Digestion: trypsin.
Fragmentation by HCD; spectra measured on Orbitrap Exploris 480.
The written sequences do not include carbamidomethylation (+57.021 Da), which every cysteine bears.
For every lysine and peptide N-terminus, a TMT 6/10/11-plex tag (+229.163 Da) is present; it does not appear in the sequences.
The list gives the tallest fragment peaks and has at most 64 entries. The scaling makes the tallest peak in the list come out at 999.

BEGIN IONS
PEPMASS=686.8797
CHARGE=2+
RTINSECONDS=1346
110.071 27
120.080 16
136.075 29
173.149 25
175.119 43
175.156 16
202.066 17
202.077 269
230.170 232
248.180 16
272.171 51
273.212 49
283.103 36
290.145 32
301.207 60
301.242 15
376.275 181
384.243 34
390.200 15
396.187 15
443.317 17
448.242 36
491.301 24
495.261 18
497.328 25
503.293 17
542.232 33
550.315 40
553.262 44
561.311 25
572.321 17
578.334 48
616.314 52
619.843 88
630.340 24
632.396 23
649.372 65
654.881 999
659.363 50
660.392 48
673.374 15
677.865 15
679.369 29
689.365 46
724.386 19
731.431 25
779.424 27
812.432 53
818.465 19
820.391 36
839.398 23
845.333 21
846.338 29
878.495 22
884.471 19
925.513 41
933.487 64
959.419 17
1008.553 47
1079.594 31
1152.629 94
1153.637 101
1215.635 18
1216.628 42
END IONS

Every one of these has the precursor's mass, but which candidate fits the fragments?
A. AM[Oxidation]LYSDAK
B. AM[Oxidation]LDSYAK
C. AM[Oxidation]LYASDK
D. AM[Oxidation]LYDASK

AM[Oxidation]LYASDK, candidate C.

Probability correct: 99%
Fragment assignments:
136.075	immonium Y
230.170	cleaved tag
273.212	a1+
301.207	b1+
376.275	y1+
384.243	b2-CH4SO+
448.242	b2+
491.301	y2+
497.328	b3-CH4SO+
561.311	y3-NH3+
578.334	y3+
649.372	y4+
654.881	prec-CH4SO++
660.392	b4-CH4SO+
724.386	b4+
731.431	b5-CH4SO+
812.432	y5+
818.465	b6-CH4SO+
925.513	y6+
933.487	b7-CH4SO+
1008.553	y7-CH4SO+